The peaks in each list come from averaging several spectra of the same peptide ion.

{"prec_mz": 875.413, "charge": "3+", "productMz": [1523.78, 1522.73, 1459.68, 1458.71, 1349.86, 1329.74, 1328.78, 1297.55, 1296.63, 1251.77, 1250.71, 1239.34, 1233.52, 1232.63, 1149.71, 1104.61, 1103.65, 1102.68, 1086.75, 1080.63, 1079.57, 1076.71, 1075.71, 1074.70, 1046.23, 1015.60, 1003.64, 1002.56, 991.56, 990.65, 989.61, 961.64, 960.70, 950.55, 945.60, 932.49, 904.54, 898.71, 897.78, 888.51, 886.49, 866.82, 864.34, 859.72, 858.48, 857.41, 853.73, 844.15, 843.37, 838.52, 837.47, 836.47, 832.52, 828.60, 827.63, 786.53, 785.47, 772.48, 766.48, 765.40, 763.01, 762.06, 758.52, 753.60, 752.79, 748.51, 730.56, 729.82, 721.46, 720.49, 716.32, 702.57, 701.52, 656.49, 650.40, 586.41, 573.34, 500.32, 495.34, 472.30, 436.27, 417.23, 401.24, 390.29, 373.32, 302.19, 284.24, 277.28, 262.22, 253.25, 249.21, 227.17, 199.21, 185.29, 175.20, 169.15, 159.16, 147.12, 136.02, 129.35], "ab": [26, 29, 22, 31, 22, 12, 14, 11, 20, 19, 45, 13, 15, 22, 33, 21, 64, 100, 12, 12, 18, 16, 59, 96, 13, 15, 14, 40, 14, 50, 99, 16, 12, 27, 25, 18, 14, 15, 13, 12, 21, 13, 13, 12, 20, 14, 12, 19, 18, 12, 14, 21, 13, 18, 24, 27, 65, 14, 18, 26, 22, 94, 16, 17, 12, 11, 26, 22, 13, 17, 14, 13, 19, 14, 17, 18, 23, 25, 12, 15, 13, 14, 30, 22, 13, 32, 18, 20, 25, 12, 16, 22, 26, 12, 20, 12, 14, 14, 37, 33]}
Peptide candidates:
1. LRFPAAEFGLPEGC[Carbamidomethyl]ENADM[Oxidation]LQSR: 0.99
PTMs: carbamidomethylation on C14 and oxidation on M19; Theoretical neutral mass: 2623.2159 Da; Bond coverage: 15 of 22
Assigned peaks: 136.02 is b2(2+), 175.20 is y1, 253.25 is b2-NH3, 262.22 is y2, 390.29 is y3, 417.23 is b3, 495.34 is b9(2+), 650.40 is y5, 656.49 is b6, 762.06 is y13(2+), 765.40 is y6, 785.47 is b7, 786.53 is b7 M+1, 836.47 is y7, 837.47 is y7 M+1, 904.54 is a8, 932.49 is b8 or y8-H2O, 950.55 is y8, 989.61 is b9, 990.65 is b9 M+1, 1074.70 is a10, 1079.57 is y9, 1080.63 is y9 M+1, 1102.68 is b10, 1103.65 is b10 M+1, 1296.63 is y11, 1297.55 is y11 M+1, 1328.78 is b12, 1329.74 is b12 M+1, 1522.73 is y13, 1523.78 is y13 M+1

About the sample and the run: In terms of species, the sample is from Zea mays. MS2 fragmentation method: HCD. MS2 resolution: low (0.5 m/z tolerance).